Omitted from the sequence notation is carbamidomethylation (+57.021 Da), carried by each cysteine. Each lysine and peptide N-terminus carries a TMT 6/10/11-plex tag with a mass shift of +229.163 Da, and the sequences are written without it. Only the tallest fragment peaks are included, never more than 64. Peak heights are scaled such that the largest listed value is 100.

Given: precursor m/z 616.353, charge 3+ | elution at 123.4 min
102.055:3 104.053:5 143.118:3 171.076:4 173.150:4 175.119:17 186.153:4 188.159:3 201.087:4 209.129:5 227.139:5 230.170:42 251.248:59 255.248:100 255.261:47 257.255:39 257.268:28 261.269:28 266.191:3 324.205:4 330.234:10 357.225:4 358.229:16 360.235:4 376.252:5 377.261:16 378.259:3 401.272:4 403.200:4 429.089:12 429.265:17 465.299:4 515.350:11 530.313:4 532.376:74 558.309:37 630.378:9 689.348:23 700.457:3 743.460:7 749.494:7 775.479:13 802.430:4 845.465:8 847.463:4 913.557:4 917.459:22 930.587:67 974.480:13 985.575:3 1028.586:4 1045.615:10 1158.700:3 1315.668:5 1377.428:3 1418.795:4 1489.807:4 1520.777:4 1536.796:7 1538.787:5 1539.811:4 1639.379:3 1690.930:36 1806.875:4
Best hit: QAEMLDGLLDKR, probability 0.99
Modified residues: only the fixed ones
Molecular formula: C74[13C]8H141N19[15N]2O24S
Calculated mass: 1846.0388 Da
Explained intensity: 46%
Organism: Cyprinodon variegatus
Observed mass: 1846.037 Da
Residues the ladder does not order: none
Peak identities:
  175.119 y1
  532.376 y2
  324.205 y3^2
  930.587 y6
  1045.615 y7
  1158.700 y8
  1418.795 y10
  1489.807 y11
  358.229 b1
  429.265 b2
  558.309 b3
  689.348 b4
  802.430 b5
  917.459 b6
  974.480 b7
  1315.668 b10
  515.350 y2-17
  630.378 y3-17
  743.460 y4-17
  913.557 y6-17
  1028.586 y7-17
  330.234 a1
  401.272 a2
  530.313 a3
  201.087 int AE
  102.055 imm(E)
  104.053 imm(M)
  230.170 tag ion

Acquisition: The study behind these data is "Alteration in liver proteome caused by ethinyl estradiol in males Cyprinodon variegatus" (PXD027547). Sample organism: Cyprinodon variegatus. Sample details: run type: fraction series; material: liver; sex: male; TMT mix: 5 ethinyl estradiol 100 ng/L pools and 5 solvent control (DMSO) pools; time: 7 days exposure. Digestion protease: trypsin. Instrument | LTQ Orbitrap Elite.